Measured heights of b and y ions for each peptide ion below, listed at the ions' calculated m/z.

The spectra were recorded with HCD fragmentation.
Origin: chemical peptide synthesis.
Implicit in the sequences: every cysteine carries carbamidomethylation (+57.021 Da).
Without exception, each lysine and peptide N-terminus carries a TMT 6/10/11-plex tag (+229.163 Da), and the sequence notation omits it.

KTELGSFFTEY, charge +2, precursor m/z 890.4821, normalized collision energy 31
182.0812	4	y1
311.1237	3	y2
412.1714	4	y3
494.3156	10	b5++
537.8316	48	b6++
559.2399	2	y4
587.4281	7	b1
611.3658	100	b7++
684.9000	97	b8++
688.4758	2	b2
735.4238	74	b9++
799.9451	74	b10++
817.5184	9	b3
930.6024	8	b4
987.6239	6	b5
1074.6559	13	b6
1221.7244	15	b7
1368.7927	12	b8
1469.8405	3	b9

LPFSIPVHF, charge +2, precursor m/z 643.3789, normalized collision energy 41
303.1452	56	y2
343.2543	65	b1
402.2136	2	y3
440.3070	5	b2
499.2664	8	y4
587.3754	22	b3
674.4075	100	b4
787.4915	60	b5
884.5443	7	b6
943.5036	1	y8
983.6127	8	b7

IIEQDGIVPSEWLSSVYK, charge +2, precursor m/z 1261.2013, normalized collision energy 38
343.2543	100	b1
376.2757	62	y1
456.3383	52	b2
539.3391	72	y2
585.3809	47	b3
638.4075	20	y3
713.4395	17	b4
725.4395	23	y4
812.4716	34	y5
828.4664	59	b5
885.4879	52	b6
925.5556	14	y6
998.5720	57	b7
1097.6404	47	b8
1111.6349	11	y7
1240.6775	3	y8
1281.7252	1	b10
1327.7096	3	y9
1410.7678	3	b11
1424.7623	34	y10
1523.8307	5	y11
1693.9363	3	y13

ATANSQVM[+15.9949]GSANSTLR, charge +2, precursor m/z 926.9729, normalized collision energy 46
175.1190	96	y1
288.2030	34	y2
301.2073	100	b1
389.2507	23	y3
402.2550	84	b2
473.2921	53	b3
476.2827	14	y4
587.3350	73	b4
590.3256	9	y5
661.3628	31	y6
674.3671	49	b5
748.3948	9	y7
802.4257	65	b6
805.4163	28	y8
901.4941	16	b7

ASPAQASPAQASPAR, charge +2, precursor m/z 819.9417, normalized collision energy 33
175.1190	14	y1
301.2073	61	b1
343.2088	13	y3
388.2393	100	b2
430.2408	8	y4
485.2921	1	b3
501.2780	6	y5
556.3292	11	b4
626.3256	6	y13++
629.3365	3	y6
669.8417	6	y14++
684.3878	15	b5
700.3737	1	y7
755.4249	13	b6
797.4265	18	y8
842.4570	20	b7
884.4584	12	y9
955.4955	10	y10
1010.5468	2	b9
1083.5542	4	y11
1138.6053	3	b10
1154.5913	3	y12
1209.6425	3	b11
1251.6440	22	y13
1296.6746	4	b12
1338.6760	9	y14

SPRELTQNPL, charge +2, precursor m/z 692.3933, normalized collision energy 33
229.1547	83	y2
317.2022	14	b1
343.1976	9	y3
406.7450	2	b5++
457.2689	4	b6++
521.2982	19	b7++
534.2958	1	y9++
578.3196	100	b8++
626.8460	28	b9++
699.3987	3	b4
812.4828	1	b5
913.5305	4	b6
1041.5890	10	b7
1067.5844	10	y9
1155.6320	28	b8